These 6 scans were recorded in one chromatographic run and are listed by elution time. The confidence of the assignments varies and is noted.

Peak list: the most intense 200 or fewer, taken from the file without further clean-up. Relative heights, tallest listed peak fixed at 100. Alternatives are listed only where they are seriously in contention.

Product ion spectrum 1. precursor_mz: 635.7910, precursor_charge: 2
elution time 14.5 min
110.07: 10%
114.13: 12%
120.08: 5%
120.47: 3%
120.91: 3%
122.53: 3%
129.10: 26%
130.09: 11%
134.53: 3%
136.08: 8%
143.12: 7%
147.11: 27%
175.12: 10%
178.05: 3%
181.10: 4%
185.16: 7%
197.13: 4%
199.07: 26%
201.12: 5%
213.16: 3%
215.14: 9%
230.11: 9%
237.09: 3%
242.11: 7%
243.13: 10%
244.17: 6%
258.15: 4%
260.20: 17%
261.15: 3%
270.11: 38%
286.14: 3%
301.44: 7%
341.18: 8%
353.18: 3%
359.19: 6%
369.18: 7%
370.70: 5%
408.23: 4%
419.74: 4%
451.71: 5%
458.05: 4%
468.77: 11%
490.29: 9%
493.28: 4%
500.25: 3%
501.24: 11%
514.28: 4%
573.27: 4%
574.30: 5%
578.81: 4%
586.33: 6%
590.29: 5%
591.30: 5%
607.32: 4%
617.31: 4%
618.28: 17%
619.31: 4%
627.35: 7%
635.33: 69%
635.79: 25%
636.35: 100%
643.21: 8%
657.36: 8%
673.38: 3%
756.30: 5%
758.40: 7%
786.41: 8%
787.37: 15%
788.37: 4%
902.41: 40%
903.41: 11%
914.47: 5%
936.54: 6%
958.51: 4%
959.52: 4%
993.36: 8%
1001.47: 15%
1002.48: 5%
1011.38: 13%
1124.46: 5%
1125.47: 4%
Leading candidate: TN[Ammonia-loss]AVDC[Carbamidomethyl]HTEIK, 0.75; anything else, 0.25
Measured neutral mass: 1269.567 Da
Identified fragments: y1 = 147.11, y2 = 260.20, y4 = 490.29, y5 = 627.35, y6 = 787.37, y7 = 902.41, y7^2 = 451.71, y8 = 1001.47, y8^2 = 501.24, b2 = 199.07, b3 = 270.11, b4 = 369.18, b9 = 1011.38, b10 = 1124.46, y1-18 = 129.10, y1-17 = 130.09, b9-18 = 993.36, a3 = 242.11, a4 = 341.18, prec^2 = 635.79, int. EI-28 = 215.14, int. EI = 243.13, int. AVD = 286.14, H immonium = 110.07, y6 M+1 = 788.37, y7 M+1 = 903.41, y8 M+1 = 1002.48, b10 M+1 = 1125.47

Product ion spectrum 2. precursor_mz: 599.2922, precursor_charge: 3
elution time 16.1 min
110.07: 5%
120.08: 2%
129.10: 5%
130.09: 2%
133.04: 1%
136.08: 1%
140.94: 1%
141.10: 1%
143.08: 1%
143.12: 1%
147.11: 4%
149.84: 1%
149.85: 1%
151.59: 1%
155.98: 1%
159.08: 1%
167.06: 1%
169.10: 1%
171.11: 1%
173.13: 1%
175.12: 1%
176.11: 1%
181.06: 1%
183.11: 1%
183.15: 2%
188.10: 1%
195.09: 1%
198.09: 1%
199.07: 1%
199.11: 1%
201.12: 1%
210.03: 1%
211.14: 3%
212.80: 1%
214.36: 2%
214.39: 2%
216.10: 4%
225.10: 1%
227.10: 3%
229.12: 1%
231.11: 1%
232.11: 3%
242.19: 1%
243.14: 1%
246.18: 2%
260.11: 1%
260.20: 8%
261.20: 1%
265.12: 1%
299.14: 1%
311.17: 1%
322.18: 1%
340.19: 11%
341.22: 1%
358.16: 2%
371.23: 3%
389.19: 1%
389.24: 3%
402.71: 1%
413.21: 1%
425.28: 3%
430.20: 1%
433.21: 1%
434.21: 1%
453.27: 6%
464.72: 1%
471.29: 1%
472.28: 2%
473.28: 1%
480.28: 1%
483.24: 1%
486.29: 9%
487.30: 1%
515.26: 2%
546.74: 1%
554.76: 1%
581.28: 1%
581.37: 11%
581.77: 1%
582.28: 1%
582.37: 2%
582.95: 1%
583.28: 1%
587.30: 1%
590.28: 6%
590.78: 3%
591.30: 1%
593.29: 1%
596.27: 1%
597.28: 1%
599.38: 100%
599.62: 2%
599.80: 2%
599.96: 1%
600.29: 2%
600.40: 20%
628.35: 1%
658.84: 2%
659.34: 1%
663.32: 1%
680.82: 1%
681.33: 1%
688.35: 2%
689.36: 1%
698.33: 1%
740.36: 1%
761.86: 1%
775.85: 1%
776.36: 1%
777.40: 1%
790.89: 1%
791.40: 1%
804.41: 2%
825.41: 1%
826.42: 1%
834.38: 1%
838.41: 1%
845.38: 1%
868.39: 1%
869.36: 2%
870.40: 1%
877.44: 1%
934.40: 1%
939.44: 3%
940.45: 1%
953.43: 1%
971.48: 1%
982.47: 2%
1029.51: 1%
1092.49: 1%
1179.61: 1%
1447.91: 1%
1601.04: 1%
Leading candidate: SQTYHGPSIHSEPEVK, 0.99
Mods: none; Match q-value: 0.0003; Measured neutral mass: 1794.855 Da
Identified fragments: y1 = 147.11, y2 = 246.18, y4 = 472.28, y6 = 688.35, y7 = 825.41, y7^2 = 413.21, y11 = 1179.61, y12^2 = 658.84, y13^2 = 740.36, y14^2 = 790.89, b2 = 216.10, b10^2 = 554.76, b14^2 = 775.85, y1-18 = 129.10, y1-17 = 130.09, b2-18 = 198.09, b2-17 = 199.07, b3-18 = 299.14, a2 = 188.10, prec-18^3 = 593.29, H immonium = 110.07, Y immonium = 136.08, y12^2 M+1 = 659.34, y6 M+1 = 689.36, b14^2 M+1 = 776.36, y14^2 M+1 = 791.40, y7 M+1 = 826.42

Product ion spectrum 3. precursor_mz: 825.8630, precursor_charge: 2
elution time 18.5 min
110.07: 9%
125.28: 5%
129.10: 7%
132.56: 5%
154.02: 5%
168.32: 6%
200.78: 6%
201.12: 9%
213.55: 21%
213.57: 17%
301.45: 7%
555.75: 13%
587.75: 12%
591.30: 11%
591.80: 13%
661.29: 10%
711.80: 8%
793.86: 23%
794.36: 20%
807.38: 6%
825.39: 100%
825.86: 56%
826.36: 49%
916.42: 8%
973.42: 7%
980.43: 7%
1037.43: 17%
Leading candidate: DLTFHGEM[Oxidation]QTE[Carbamidomethyl]NR, 0.20; DLTFHGE[Carbamidomethyl]M[Oxidation]QTENR, 0.20; anything else, 0.60
Measured neutral mass: 1649.711 Da
Identified fragments (first sequence): y7 = 980.43, y8 = 1037.43, y9^2 = 587.75, y10^2 = 661.29, y11^2 = 711.80, y9-64^2 = 555.75, a2 = 201.12, prec-64^2 = 793.86, prec^2 = 825.86, H immonium = 110.07, prec-64^2 M+1 = 794.36, prec^2 M+1 = 826.36

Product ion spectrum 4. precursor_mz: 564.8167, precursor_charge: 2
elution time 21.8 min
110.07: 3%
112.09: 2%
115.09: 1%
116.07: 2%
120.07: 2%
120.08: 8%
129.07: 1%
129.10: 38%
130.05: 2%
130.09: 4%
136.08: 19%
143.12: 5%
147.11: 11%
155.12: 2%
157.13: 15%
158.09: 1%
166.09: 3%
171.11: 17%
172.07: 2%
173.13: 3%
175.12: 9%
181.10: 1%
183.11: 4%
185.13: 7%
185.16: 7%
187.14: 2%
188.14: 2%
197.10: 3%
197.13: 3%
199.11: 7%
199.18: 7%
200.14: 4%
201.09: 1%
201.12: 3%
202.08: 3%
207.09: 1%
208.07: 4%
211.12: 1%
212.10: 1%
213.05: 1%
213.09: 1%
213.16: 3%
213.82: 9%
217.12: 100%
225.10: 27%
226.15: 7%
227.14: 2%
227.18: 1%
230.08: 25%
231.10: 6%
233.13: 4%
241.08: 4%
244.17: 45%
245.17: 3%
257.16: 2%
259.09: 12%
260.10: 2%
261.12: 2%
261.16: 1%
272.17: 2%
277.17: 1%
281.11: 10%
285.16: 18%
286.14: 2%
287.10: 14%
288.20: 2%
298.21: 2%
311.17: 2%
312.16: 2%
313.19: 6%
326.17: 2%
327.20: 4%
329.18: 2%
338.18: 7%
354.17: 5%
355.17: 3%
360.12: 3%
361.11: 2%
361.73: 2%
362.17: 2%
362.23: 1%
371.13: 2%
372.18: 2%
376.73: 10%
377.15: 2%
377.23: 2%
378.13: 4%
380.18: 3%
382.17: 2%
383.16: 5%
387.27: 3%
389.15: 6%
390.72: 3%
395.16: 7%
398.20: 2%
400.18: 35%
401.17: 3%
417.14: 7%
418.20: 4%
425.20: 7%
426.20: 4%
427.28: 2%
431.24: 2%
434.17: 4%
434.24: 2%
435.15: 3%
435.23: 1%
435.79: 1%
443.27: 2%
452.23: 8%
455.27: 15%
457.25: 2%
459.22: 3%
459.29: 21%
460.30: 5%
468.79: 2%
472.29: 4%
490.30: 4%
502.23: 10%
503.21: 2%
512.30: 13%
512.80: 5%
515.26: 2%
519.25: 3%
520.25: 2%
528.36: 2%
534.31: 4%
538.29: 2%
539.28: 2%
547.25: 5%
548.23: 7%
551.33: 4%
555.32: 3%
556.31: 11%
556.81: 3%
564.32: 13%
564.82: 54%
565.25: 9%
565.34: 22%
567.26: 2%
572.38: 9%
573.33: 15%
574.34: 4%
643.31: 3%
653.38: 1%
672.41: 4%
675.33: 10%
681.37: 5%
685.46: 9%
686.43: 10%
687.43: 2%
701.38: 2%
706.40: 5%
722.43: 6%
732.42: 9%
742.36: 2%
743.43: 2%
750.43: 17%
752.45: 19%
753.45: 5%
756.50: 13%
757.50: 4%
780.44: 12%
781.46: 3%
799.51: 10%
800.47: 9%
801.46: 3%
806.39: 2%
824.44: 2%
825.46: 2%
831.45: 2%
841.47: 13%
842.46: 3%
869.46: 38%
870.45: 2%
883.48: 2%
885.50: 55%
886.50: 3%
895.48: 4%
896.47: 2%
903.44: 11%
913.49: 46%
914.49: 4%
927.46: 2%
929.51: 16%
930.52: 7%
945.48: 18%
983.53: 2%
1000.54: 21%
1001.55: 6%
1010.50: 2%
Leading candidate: KAENLGEVLR, 0.85; anything else, 0.15
Mods: none; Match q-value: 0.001; Measured neutral mass: 1127.619 Da
Identified fragments: y1 = 175.12, y2 = 288.20, y3 = 387.27, y5 = 573.33, y6 = 686.43, y7 = 800.47, y8 = 929.51, y9 = 1000.54, b2 = 200.14, b3 = 329.18, b5 = 556.31, b7 = 742.36, y1-17 = 158.09, y5-18 = 555.32, y9-17 = 983.53, b2-17 = 183.11, b3-18 = 311.17, b3-17 = 312.16, b4-17 = 426.20, b5-17 = 539.28, prec^2 = 564.82, R-17 immonium = 112.09, y5 M+1 = 574.34, y6 M+1 = 687.43, y8 M+1 = 930.52, y9 M+1 = 1001.55

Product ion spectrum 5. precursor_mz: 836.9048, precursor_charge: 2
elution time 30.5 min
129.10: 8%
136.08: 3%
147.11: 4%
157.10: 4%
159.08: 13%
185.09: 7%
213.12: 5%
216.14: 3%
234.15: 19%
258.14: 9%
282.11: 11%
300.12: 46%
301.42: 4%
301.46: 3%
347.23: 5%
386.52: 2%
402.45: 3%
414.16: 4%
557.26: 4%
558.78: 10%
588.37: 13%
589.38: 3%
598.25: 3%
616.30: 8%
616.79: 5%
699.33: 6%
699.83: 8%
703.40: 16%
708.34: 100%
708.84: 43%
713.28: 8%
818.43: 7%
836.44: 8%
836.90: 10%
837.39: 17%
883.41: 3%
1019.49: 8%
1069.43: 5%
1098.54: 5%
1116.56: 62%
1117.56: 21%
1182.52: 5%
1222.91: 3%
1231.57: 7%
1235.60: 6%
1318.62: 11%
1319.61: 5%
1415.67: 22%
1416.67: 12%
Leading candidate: TGVPSDPSNDN[Deamidated]GALISK, 0.99
Mods: deamidation on N11; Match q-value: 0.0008; Measured neutral mass: 1671.795 Da
Identified fragments: y1 = 147.11, y2 = 234.15, y3 = 347.23, y6 = 588.37, y7 = 703.40, y8 = 818.43, y10 = 1019.49, y11 = 1116.56, y11^2 = 558.78, y12 = 1231.57, y12^2 = 616.30, y13 = 1318.62, y14 = 1415.67, y14^2 = 708.34, b2 = 159.08, b3 = 258.14, b6 = 557.26, y1-18 = 129.10, y2-18 = 216.14, y11-18 = 1098.54, y14-18^2 = 699.33, y14-17^2 = 699.83, int. GV = 157.10, int. PS = 185.09, int. PSD-18 = 282.11, int. PSD = 300.12, int. DPSN = 414.16, y14^2 M+1 = 708.84, y11 M+1 = 1117.56, y14 M+1 = 1416.67

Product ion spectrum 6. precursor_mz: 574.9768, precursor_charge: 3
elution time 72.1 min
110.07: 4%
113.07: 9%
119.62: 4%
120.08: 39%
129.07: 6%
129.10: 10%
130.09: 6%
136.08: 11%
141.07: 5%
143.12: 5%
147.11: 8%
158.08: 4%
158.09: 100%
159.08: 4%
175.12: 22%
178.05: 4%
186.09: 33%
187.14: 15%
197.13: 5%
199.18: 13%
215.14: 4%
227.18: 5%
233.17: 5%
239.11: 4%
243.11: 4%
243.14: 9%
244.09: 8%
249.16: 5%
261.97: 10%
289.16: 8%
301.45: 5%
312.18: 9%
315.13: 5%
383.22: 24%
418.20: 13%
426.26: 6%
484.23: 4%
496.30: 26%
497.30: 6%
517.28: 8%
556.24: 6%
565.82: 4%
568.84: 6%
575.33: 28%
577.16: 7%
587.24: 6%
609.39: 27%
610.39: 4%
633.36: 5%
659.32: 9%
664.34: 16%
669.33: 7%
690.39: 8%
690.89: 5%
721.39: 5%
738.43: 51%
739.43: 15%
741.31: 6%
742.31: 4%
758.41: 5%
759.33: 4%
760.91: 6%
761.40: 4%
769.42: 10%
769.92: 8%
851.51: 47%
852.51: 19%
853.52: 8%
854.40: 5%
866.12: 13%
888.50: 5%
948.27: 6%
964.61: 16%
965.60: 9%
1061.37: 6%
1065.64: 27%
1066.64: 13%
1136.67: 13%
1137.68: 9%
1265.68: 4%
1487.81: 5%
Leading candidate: [Carbamidomethyl]-GAGTNEATIIEILAHR, 0.65; anything else, 0.35
Measured neutral mass: 1721.909 Da
Identified fragments: y1 = 175.12, y2 = 312.18, y3 = 383.22, y4 = 496.30, y5 = 609.39, y6 = 738.43, y7 = 851.51, y7^2 = 426.26, y8 = 964.61, y9 = 1065.64, y10 = 1136.67, y10^2 = 568.84, y11^2 = 633.36, y12^2 = 690.39, y14^2 = 769.42, b2 = 186.09, b3 = 243.11, b6 = 587.24, b8 = 759.33, y6-17 = 721.39, y14-17^2 = 760.91, b8-18 = 741.31, b9-18 = 854.40, a2 = 158.09, int. AG = 129.07, int. GT-18 = 141.07, int. GT = 159.08, int. TI-28 = 187.14, int. TI-18 = 197.13, int. II-28 = 199.18, int. TI = 215.14, int. II = 227.18, int. IE = 243.14, int. NE = 244.09, int. NEA = 315.13, H immonium = 110.07, y4 M+1 = 497.30, y5 M+1 = 610.39, y12^2 M+1 = 690.89, y6 M+1 = 739.43, b8-18 M+1 = 742.31, y14^2 M+1 = 769.92, y7 M+1 = 852.51, y7 M+2 = 853.52, y10 M+1 = 1137.68

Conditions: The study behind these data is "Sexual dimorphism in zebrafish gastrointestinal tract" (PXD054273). The origin of the sample is Danio rerio. Sample details: material: gastrointestinal tract. Proteins were digested with trypsin. Instrument: Q Exactive HF, HCD.